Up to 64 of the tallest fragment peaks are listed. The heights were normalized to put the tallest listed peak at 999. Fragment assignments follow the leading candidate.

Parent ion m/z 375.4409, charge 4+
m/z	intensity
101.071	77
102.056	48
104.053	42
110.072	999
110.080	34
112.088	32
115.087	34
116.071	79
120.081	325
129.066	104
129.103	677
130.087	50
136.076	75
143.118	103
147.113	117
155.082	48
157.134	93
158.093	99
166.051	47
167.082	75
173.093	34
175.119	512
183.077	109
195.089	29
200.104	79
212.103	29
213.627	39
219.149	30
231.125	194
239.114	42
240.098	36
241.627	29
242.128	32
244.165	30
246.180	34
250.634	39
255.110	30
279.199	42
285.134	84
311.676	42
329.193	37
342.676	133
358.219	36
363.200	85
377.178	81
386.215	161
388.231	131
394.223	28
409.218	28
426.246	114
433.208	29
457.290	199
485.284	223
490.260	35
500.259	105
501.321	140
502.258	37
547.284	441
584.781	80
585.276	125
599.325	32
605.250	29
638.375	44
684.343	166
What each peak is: [(101.071, "immonium Q"), (104.053, "immonium M"), (110.072, "immonium H"), (112.088, "immonium R-NH3"), (157.134, "a2"), (158.093, "y1-NH3"), (175.119, "y1"), (342.676, "y6²⁺"), (377.178, "y3"), (490.260, "y4"), (547.284, "y5"), (584.781, "y10-H2O²⁺"), (585.276, "y10-NH3²⁺"), (684.343, "y6")]
Suggested sequence: LAQQMDKHGLSDR, probability 90%
Formula: C61H103N21O21S
Calculated monoisotopic mass: 1497.7358 Da
Precursor mass error: -0.9 ppm
Intensity explained: 41%
Backbone bonds with an ion: 5 of 12
Observed mass: 1497.734 Da

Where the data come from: Taxon: Neurospora crassa. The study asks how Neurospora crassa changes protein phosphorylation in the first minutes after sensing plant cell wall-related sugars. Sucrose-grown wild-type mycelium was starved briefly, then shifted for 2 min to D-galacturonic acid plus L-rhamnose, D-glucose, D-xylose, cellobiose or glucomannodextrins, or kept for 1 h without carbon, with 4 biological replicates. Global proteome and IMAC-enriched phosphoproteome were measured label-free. Digest: trypsin. Instrument | Q Exactive.